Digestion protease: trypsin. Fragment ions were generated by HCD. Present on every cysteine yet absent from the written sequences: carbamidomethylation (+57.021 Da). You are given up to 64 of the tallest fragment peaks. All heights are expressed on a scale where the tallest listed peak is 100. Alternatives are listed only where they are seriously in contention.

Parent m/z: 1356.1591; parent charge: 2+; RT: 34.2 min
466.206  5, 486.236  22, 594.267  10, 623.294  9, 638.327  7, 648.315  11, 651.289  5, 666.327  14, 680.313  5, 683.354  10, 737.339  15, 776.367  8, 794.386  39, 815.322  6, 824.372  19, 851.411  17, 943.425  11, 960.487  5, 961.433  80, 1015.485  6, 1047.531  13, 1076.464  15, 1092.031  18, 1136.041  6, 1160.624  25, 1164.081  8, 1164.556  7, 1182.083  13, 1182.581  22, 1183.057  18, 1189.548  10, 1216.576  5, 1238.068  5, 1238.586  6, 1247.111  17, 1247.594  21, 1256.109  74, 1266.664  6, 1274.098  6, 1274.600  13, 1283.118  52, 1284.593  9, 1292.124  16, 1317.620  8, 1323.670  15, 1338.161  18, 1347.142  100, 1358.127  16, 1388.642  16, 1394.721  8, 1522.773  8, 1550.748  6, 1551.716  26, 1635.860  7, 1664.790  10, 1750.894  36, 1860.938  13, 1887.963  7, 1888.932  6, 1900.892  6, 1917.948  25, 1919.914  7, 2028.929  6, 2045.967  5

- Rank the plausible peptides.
  SLPSGSHQGPVIYAQLDHSGGHHSDK (99%)

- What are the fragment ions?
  {"internal PSGSH": 466.206, "y4": 486.236, "internal PSGSHQ": 594.267, "y5": 623.294, "b7-H2O": 648.315, "b7": 666.327, "y6": 680.313, "y7": 737.339, "b8-H2O": 776.367, "b8": 794.386, "y8": 824.372, "b9": 851.411, "y9-H2O": 943.425, "y9": 961.433, "b11": 1047.531, "y10": 1076.464, "y20²⁺": 1092.031, "b12": 1160.624, "b23²⁺": 1182.083, "b23²⁺ iso1": 1182.581, "y11": 1189.548, "b24-H2O²⁺": 1216.576, "y24-H2O²⁺": 1247.111, "y24-NH3²⁺": 1247.594, "y24²⁺": 1256.109, "b25-H2O²⁺": 1274.098, "b25-NH3²⁺": 1274.600, "b25²⁺": 1283.118, "y12": 1317.620, "b13": 1323.670, "prec-H2O²⁺": 1347.142, "y13": 1388.642, "b14": 1394.721, "b15": 1522.773, "y14": 1551.716, "b16": 1635.860, "y15": 1664.790, "b17": 1750.894, "y17": 1860.938, "b18": 1887.963, "y18-NH3": 1900.892, "y18": 1917.948}

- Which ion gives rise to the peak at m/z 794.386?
  The ion b8 accounts for m/z 794.386: the first 8 residues (SLPSGSHQ), charge 1+.

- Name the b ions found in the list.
  b7, b8, b9, b11, b12, b13, b14, b15, b16, b17, b18, b23 and b25.

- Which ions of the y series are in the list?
  y4, y5, y6, y7, y8, y9, y10, y11, y12, y13, y14, y15, y17, y18, y20 and y24.

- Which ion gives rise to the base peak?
  The ion prec-H2O²⁺ accounts for m/z 1347.142: the whole peptide after loss of water.